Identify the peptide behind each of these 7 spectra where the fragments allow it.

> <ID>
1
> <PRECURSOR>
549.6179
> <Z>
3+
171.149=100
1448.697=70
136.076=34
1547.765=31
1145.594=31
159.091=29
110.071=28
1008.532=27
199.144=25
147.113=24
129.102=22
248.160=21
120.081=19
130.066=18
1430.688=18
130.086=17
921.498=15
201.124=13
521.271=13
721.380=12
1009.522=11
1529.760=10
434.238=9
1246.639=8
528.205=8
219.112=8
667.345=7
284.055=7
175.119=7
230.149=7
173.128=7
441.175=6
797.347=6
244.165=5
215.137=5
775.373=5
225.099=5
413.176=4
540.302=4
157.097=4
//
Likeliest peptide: VVDSTHSSISLSWTK (prob. 99%)
PTMs: none; Formula: C72H115N19O25; Explained intensity: 80%; From protein: Titin isoform X1 (ttn.2, A0AC58GHF7); Position in protein: 18296-18310; Measured neutral mass: 1645.832 Da
Labelled peaks: 110.071 is imm(H) | 129.102 is y1-H2O | 130.086 is y1-NH3 | 147.113 is y1 | 159.091 is imm(W) | 171.149 is a2 | 173.128 is internal SI-CO | 199.144 is b2 | 201.124 is internal SI | 225.099 is internal HS | 230.149 is y2-H2O | 248.160 is y2 | 413.176 is internal STHS | 434.238 is y3 | 441.175 is internal DSTH | 521.271 is y4 | 667.345 is y12(2+) | 721.380 is y6 | 921.498 is y8 | 1008.532 is y9 | 1145.594 is y10 | 1246.639 is y11 | 1430.688 is y13-H2O | 1448.697 is y13 | 1529.760 is y14-H2O | 1547.765 is y14

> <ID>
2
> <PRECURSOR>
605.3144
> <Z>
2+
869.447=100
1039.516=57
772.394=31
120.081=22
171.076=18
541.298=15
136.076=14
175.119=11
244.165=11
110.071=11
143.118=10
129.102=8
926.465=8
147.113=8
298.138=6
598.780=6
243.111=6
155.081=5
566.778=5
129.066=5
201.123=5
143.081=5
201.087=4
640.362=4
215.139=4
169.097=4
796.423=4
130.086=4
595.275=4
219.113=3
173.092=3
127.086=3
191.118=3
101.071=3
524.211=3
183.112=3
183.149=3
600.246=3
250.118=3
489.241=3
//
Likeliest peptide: GLP(+15.99)GPP(+15.99)GLQGER (prob. 75%)
Measured neutral mass: 1208.614 Da
Labelled peaks: 101.071 is imm(Q) | 127.086 is internal GP-CO | 143.081 is internal P(+15.99)G-CO | 143.118 is a2 | 155.081 is internal GP | 171.076 is internal P(+15.99)G | 175.119 is y1 | 489.241 is y4 | 772.394 is y7 | 869.447 is y8 | 926.465 is y9 | 1039.516 is y10

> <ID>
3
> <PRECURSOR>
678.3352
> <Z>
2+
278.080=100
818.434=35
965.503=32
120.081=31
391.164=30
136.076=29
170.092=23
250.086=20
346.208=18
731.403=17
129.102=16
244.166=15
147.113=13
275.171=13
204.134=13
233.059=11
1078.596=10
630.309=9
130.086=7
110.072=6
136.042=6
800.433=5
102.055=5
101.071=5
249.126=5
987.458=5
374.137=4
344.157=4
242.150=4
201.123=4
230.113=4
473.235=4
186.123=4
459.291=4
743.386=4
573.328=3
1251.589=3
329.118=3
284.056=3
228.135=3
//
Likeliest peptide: NM(+31.99)LFSGTNIAAGK (prob. 85%)
PTMs: dioxidation on M2; Formula: C57H94N16O20S; Explained intensity: 69%; Measured neutral mass: 1354.656 Da
Labelled peaks: 120.081 is imm(F) | 129.102 is y1-H2O | 130.086 is y1-NH3 | 147.113 is y1 | 186.123 is y2-H2O | 204.134 is y2 | 228.135 is internal NI | 250.086 is a2 | 275.171 is y3 | 278.080 is b2 | 346.208 is y4 | 374.137 is b3-NH3 | 391.164 is b3 | 459.291 is y5 | 731.403 is y8 | 818.434 is y9 | 965.503 is y10 | 1078.596 is y11

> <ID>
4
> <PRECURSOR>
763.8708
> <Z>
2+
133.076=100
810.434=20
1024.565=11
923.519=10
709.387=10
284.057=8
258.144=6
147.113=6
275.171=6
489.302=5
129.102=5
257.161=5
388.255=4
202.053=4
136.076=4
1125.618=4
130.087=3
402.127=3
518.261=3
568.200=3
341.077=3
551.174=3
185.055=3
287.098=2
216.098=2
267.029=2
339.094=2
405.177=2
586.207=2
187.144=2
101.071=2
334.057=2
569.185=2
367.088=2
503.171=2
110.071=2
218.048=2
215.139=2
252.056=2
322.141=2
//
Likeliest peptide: DNGN(+0.98)TTITGYTIQK (prob. 60%); or DN(+0.98)GNTTITGYTIQK (prob. 35%)
From protein: Myosin-binding protein H (mybphb, A6H8Q3); Position in protein: 339-352; Measured neutral mass: 1525.727 Da
Labelled peaks, taking the likeliest candidate: 101.071 is imm(Q) | 129.102 is y1-H2O | 130.087 is y1-NH3 | 136.076 is imm(Y) | 147.113 is y1 | 257.161 is y2-H2O | 258.144 is y2-NH3 | 275.171 is y2 | 287.098 is b3 | 322.141 is internal TGY | 388.255 is y3 | 402.127 is b4 | 489.302 is y4 | 503.171 is b5 | 586.207 is b6-H2O | 709.387 is y6 | 810.434 is y7 | 923.519 is y8 | 1024.565 is y9 | 1125.618 is y10

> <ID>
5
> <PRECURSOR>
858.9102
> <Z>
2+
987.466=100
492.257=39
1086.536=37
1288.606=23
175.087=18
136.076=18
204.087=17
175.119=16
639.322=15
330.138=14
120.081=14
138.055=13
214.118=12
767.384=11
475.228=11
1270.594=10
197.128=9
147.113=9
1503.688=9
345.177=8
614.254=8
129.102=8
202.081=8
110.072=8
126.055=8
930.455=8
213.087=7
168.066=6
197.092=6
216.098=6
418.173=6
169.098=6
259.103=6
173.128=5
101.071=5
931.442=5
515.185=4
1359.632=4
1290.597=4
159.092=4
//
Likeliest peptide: VNSGAW(+15.99)VGYQFPGYR (prob. 90%)
PTMs: oxidation on W6; Formula: C80H109N21O22; Explained intensity: 72%; Measured neutral mass: 1715.806 Da
Labelled peaks: 101.071 is imm(Q) | 120.081 is imm(F) | 136.076 is imm(Y) | 159.092 is imm(W) | 175.119 is y1 | 197.092 is b2-NH3 | 202.081 is internal NS | 214.118 is b2 | 216.098 is internal SGA | 259.103 is internal NSG | 330.138 is internal NSGA | 418.173 is internal SGAW(+15.99) | 475.228 is y4-NH3 | 492.257 is y4 | 614.254 is b6-NH3 | 639.322 is y5 | 767.384 is y6 | 930.455 is y7 | 987.466 is y8 | 1086.536 is y9 | 1288.606 is y10 | 1359.632 is y11 | 1503.688 is y13

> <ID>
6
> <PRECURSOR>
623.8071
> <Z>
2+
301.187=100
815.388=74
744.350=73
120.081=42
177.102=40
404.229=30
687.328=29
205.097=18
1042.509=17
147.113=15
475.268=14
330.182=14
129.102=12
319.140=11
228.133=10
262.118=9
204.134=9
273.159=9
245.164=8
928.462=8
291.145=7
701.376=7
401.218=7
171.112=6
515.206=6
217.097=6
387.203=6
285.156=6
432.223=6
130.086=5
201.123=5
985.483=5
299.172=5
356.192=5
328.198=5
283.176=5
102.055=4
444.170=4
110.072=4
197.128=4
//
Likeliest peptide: GFGGLAGP(+15.99)SGEPGK (prob. 70%)
Measured neutral mass: 1245.600 Da
Labelled peaks: 102.055 is imm(E) | 120.081 is imm(F) | 129.102 is y1-H2O | 130.086 is y1-NH3 | 147.113 is y1 | 171.112 is internal GL | 177.102 is a2 | 204.134 is y2 | 205.097 is b2 | 228.133 is internal GGL | 262.118 is b3 | 283.176 is y3-H2O | 291.145 is a4 | 299.172 is internal GGLA | 301.187 is y3 | 319.140 is b4 | 404.229 is a5 | 432.223 is b5 | 687.328 is y7 | 744.350 is y8 | 815.388 is y9 | 928.462 is y10 | 985.483 is y11 | 1042.509 is y12

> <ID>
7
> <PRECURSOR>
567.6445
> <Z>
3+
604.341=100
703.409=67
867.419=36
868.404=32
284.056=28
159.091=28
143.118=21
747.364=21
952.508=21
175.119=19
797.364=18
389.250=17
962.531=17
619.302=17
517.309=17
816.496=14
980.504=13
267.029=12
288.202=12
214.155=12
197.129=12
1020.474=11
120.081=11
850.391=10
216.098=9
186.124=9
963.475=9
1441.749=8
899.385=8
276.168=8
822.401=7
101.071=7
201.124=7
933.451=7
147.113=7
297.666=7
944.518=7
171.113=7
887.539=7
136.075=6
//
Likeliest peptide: QLEEK(+57.02)EALVSQLTR (prob. 60%); or QLEEKE(+57.02)ALVSQLTR (prob. 5%)
Measured neutral mass: 1699.912 Da
Labelled peaks, taking the likeliest candidate: 101.071 is a1 | 175.119 is y1 | 186.124 is y3-H2O(2+) | 214.155 is a2 | 216.098 is internal SQ | 276.168 is y2 | 389.250 is y3 | 517.309 is y4 | 604.341 is y5 | 703.409 is y6 | 797.364 is b6-NH3 | 816.496 is y7 | 867.419 is b7-H2O | 868.404 is b7-NH3 | 887.539 is y8 | 980.504 is b8-H2O

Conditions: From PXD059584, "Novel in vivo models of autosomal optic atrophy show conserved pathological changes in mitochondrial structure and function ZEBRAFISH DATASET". Organism(s): Danio rerio. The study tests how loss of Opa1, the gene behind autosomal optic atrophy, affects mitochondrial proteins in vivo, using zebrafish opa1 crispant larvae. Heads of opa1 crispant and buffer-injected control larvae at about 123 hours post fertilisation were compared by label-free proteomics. The protein sample was treated with trypsin for digestion. Acquisition was done on Q Exactive. Peaks come from MaxQuant's processed lists, in which most multiply charged fragments are given as 1+.